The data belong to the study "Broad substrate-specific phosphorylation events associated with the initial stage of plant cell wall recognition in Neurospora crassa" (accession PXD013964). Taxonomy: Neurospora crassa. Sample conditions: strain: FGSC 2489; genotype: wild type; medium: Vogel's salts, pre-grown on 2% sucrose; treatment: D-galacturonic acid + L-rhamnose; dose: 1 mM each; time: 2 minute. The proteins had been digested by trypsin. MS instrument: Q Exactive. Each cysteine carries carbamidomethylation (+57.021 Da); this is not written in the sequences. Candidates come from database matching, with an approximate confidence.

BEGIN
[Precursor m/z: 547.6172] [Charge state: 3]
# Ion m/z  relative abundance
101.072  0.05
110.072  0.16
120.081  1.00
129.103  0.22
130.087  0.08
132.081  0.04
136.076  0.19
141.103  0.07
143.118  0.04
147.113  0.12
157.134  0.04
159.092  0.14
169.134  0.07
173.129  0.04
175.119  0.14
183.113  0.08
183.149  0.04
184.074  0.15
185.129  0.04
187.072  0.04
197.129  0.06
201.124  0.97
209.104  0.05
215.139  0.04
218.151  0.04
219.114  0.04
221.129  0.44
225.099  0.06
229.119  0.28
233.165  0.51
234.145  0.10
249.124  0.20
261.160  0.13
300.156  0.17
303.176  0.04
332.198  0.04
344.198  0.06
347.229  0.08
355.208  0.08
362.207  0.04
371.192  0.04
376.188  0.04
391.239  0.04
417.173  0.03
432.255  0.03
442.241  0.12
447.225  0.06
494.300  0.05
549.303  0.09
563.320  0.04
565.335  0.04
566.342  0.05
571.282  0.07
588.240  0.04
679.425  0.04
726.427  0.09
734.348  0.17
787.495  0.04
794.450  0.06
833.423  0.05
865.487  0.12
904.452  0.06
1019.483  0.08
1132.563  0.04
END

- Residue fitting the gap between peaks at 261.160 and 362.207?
  The gap is 101.047, which matches threonine (T), residue mass 101.048.

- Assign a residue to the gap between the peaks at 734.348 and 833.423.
  For a gap of 99.075, the match is valine (V), with residue mass 99.068.

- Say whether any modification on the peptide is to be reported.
  No, none to report.

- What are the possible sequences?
  FITFIDAVYESHAK
Posterior probability: 0.99

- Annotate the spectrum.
  imm H	110.072
imm F	120.081
y1-H2O	129.103
y1-NH3	130.087
imm Y	136.076
y1	147.113
int DA	187.072
int IT-H2O	197.129
y2-NH3	201.124
int HA	209.104
int IT	215.139
y2	218.151
int TF-CO	221.129
int SH	225.099
int ID	229.119
a2	233.165
int TF	249.124
b2	261.160
int IDA	300.156
b3-H2O	344.198
y3	355.208
b3	362.207
int FID	376.188
y4	442.241
int FIDA	447.225
y5	571.282
y6	734.348
y7	833.423
y8	904.452
y9	1019.483
y10	1132.563